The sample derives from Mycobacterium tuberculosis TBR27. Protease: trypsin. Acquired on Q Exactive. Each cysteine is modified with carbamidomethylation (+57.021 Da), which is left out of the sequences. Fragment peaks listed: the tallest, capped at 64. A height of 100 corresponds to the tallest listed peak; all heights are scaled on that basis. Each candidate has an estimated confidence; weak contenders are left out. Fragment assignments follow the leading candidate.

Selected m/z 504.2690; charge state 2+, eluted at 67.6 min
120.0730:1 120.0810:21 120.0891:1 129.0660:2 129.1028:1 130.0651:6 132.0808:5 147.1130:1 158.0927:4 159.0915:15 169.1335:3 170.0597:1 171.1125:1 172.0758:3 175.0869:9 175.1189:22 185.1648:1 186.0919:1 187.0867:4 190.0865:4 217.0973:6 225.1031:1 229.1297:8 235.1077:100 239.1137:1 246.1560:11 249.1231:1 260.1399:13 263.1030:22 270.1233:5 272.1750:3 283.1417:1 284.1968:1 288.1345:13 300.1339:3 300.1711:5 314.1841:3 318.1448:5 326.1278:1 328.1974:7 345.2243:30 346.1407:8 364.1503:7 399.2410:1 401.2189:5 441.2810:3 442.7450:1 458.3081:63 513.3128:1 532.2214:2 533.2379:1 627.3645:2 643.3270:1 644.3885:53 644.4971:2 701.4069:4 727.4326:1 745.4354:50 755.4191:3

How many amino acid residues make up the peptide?
Its length is 8 residues.

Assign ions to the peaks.
175.1189 y1, 246.1560 y2, 345.2243 y3, 458.3081 y4, 644.3885 y5, 745.4354 y6, 263.1030 b2, 364.1503 b3, 158.0927 y1-NH3, 229.1297 y2-NH3, 328.1974 y3-NH3, 441.2810 y4-NH3, 627.3645 y5-NH3, 314.1841 y5-NH3^2, 346.1407 b3-H2O, 532.2214 b4-H2O, 235.1077 a2, 171.1125 int(VA), 249.1231 int(FT), 260.1399 int(TW-CO), 270.1233 int(TW-H2O), 272.1750 int(WL-CO), 284.1968 int(LVA), 288.1345 int(TW), 300.1711 int(WL), 399.2410 int(WLV), 401.2189 int(TWL), 120.0810 imm F, 159.0915 imm W

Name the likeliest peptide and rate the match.
1. DFTWLVAR (confidence 99%)

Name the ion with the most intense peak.
m/z 235.1077, ion a2, the first 2 residues (DF), charge 1+, minus CO.

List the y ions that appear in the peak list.
y1, y2, y3, y4, y5 and y6.